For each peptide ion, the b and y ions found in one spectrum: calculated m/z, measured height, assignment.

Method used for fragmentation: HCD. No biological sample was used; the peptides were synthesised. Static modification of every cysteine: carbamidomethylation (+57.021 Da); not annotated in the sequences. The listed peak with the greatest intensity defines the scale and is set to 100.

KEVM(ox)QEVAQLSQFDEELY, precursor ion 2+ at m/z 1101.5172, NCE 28
182.081 24 y1
258.145 6 b2
295.165 32 y2
357.213 12 b3
424.208 6 y3
504.249 12 b4
530.261 12 b9(2+)
553.250 6 y4
586.803 21 b10(2+)
630.319 9 b11(2+)
632.307 12 b5
694.348 9 b12(2+)
761.350 29 b6
767.882 26 b13(2+)
815.346 9 y6
825.396 24 b14(2+)
860.418 100 b7
889.917 32 b15(2+)
931.455 71 b8
943.404 15 y7
954.438 59 b16(2+)
1010.980 24 b17(2+)
1030.436 12 y8
1059.514 74 b9
1143.520 9 y9
1172.598 88 b10
1259.630 24 b11
1271.579 6 y10
1342.616 6 y11
1387.689 24 b12

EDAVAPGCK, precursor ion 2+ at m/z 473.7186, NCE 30
147.113 12 y1
231.112 3 y4(2+)
245.077 100 b2
307.143 8 y2
316.114 13 b3
364.165 7 y3
415.182 2 b4
461.218 75 y4
532.255 57 y5
631.323 10 y6
702.360 14 y7
817.387 2 y8

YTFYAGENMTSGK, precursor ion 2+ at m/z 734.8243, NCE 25
204.134 5 y2
265.118 34 b2
291.166 11 y3
392.214 10 y4
412.187 20 b3
447.703 1 y9(2+)
523.254 4 y5
529.235 5 y10(2+)
575.250 8 b4
602.769 23 y11(2+)
637.297 12 y6
646.287 6 b5
653.293 4 y12(2+)
766.340 9 y7
823.361 90 y8
894.399 100 y9
1057.462 65 y10
1077.435 1 b9
1204.530 53 y11
1305.578 8 y12

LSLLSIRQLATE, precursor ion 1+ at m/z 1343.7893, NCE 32
201.123 24 b2
314.207 44 b3
427.292 19 b4
514.324 28 b5
561.288 9 y5
627.408 5 b6
717.389 24 y6
783.509 100 b7
830.473 16 y7
911.567 20 b8
917.505 12 y8
1024.651 16 b9
1095.688 20 b10
1143.673 13 y10
1196.736 50 b11

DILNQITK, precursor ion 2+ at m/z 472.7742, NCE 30
147.113 13 y1
229.118 28 b2
248.160 10 y2
342.202 1 b3
358.719 1 y6(2+)
361.245 6 y3
489.303 6 y4
603.346 33 y5
716.430 100 y6

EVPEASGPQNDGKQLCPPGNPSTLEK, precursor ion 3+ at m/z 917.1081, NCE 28
147.113 5 y1
229.118 7 b2
276.155 2 y2
389.239 4 y3
471.748 5 y9(2+)
490.287 3 y4
520.275 49 y10(2+)
526.251 3 b5
600.290 7 y11(2+)
613.283 3 b6
674.372 20 y6
719.334 2 b14(2+)
767.357 2 b8
788.415 3 y7
813.419 4 y15(2+)
845.436 7 y8
870.933 3 y16(2+)
895.416 2 b9
927.954 2 y17(2+)
942.489 20 y9
1039.542 100 y10
1069.021 16 y20(2+)
1112.537 17 y21(2+)
1148.055 15 y22(2+)
1199.573 20 y11
1212.577 5 y23(2+)
1261.103 19 y24(2+)
1312.657 5 y12
1440.715 2 y13
1625.832 2 y15

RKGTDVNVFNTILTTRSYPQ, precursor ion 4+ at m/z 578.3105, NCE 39
147.076 100 y1
244.129 99 y2
329.188 8 b6(2+)
386.209 23 b7(2+)
407.193 4 y3
435.743 37 b8(2+)
509.277 15 b9(2+)
558.299 36 b5
566.299 19 b10(2+)
616.823 12 b11(2+)
657.368 15 b6
751.373 21 y6
771.411 45 b7
852.421 62 y7
870.479 31 b8
965.505 90 y8
1017.548 15 b9
1078.589 7 y9
1131.591 4 b10

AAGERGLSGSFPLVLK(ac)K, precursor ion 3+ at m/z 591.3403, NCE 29
143.081 7 b2
147.113 5 y1
317.218 22 y2
370.257 100 y6(2+)
430.302 22 y3
443.723 3 b10(2+)
443.792 7 y7(2+)
529.371 41 y4
565.783 3 b12(2+)
642.455 28 y5
655.352 6 b7
739.508 92 y6
742.384 4 b8
799.406 9 b9
815.470 12 y15(2+)
850.988 3 y16(2+)
886.438 43 b10
1030.630 1 y9
1033.506 46 b11

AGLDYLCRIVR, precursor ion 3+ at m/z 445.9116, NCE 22
129.066 8 b2
242.150 4 b3
352.205 3 y5(2+)
357.177 3 b4
408.747 8 y6(2+)
490.279 32 y7(2+)
547.792 100 y8(2+)
604.334 48 y9(2+)
632.845 79 y10(2+)

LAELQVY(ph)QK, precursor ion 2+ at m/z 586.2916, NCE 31
147.113 9 y1
185.128 100 b2
275.171 9 y2
314.171 81 b3
373.168 5 y5(2+)
427.255 10 b4
429.710 8 y6(2+)
494.231 2 y7(2+)
518.201 80 y3
529.750 4 y8(2+)
555.314 5 b5
617.269 85 y4
654.382 3 b6
745.328 22 y5
858.412 77 y6
897.412 1 b7
987.455 45 y7
1058.492 41 y8

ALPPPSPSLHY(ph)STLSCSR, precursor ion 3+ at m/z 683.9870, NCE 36
175.119 43 y1
185.128 18 b2
509.214 36 y4
595.737 29 y9(2+)
622.298 16 y5
652.279 7 y10(2+)
695.795 16 y11(2+)
723.345 17 y6
744.321 94 y12(2+)
787.837 51 y13(2+)
810.377 44 y7
836.363 100 y14(2+)
884.890 83 y15(2+)
933.416 29 y16(2+)
1053.407 39 y8
1190.466 21 y9
1303.550 6 y10
1487.635 6 y12

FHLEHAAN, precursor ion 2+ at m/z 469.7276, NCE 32
133.061 34 y1
204.098 17 y2
285.135 78 b2
332.664 100 b5(2+)
368.182 44 b6(2+)
396.193 28 y7(2+)
398.219 17 b3
403.701 16 b7(2+)
412.194 15 y4
527.261 21 b4
541.237 8 y5
654.321 20 y6
664.320 30 b5
735.357 10 b6
791.379 5 y7
806.394 4 b7

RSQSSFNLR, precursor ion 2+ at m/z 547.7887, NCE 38
175.119 100 y1
244.140 5 b2
288.203 7 y2
372.199 5 b3
402.246 5 y3
459.231 7 b4
546.263 33 b5
549.314 7 y4
636.346 12 y5
693.331 36 b6
723.378 24 y6
807.374 64 b7
851.437 19 y7
920.458 19 b8
938.469 57 y8